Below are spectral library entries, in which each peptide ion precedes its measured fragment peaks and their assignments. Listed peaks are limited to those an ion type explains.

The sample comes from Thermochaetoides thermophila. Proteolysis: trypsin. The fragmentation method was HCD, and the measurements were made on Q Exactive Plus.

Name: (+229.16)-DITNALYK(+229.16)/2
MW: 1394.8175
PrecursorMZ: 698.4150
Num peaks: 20
136.075 20 immonium Y
230.169 100 whole tag
345.196 88 b1
376.274 76 y1
430.284 24 a2
458.280 41 b2
539.337 67 y2
559.328 26 b3
652.422 39 y3
673.370 41 b4
689.414 27 p-H2O(2+)
689.904 49 p-NH3(2+)
716.411 18 a5
723.459 31 y4
744.408 76 b5
837.501 35 y5
857.492 72 b6
938.549 66 y6
1020.554 35 b7
1051.632 35 y7
Conf.: 99%

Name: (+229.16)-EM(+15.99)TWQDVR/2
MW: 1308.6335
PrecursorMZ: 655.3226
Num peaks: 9
175.118 14 y1
230.170 46 whole tag
274.186 76 y2
331.216 9 a1
359.212 9 b1
623.323 100 p-CH4SO(2+)
703.348 6 y5
972.460 50 b6-CH4SO
1036.458 15 b6
Conf.: 99%